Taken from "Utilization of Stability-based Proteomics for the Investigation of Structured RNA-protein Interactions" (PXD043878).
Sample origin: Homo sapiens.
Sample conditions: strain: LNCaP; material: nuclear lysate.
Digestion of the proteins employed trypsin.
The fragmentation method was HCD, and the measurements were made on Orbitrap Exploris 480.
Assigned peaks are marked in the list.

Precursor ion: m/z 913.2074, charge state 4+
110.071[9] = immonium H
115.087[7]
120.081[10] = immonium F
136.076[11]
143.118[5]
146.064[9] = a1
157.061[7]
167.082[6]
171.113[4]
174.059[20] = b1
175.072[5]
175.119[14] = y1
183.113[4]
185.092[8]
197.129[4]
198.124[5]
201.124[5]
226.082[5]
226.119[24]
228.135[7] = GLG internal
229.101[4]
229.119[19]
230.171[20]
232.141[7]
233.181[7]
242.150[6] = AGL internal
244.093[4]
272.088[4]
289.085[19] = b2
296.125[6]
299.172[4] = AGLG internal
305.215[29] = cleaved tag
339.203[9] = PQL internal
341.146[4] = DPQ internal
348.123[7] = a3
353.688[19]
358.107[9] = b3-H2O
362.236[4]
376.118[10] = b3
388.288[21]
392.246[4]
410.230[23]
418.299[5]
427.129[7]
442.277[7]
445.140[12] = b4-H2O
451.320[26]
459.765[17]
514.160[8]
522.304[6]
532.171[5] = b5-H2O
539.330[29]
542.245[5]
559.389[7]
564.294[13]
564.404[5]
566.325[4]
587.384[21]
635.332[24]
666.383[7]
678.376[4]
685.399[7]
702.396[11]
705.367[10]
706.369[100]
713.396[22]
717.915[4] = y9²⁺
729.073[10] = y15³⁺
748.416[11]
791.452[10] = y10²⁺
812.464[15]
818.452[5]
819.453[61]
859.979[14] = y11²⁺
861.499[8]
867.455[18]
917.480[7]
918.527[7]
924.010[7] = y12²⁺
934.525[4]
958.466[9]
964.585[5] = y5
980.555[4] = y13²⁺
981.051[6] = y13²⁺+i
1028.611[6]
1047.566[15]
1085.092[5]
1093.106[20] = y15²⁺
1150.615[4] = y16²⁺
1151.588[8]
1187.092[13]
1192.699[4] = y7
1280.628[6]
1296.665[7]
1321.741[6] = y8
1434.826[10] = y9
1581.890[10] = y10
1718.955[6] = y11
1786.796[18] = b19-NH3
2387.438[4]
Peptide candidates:
1) [Acetyl]-MDSSSSSSAAGLGAVDPQLQHFIEVETQK[TMTpro]QR (prob. 0.90)
Mods: acetylation on the N-terminus and a TMTpro tag on K29
Elemental formula: C148[13C]7H250N42[15N]2O55S
Mass error: -0.3 ppm
Explained intensity: 29%
Protein match: Mitochondrial import inner membrane translocase subunit Tim8 A (TIMM8A, O60220)
Residues: 1-31
Protein's organism: Homo sapiens
Measured neutral mass: 3648.800 Da
Stretches of unproven order: S4-V15, P17-Q18, V25-E26, T27-Q30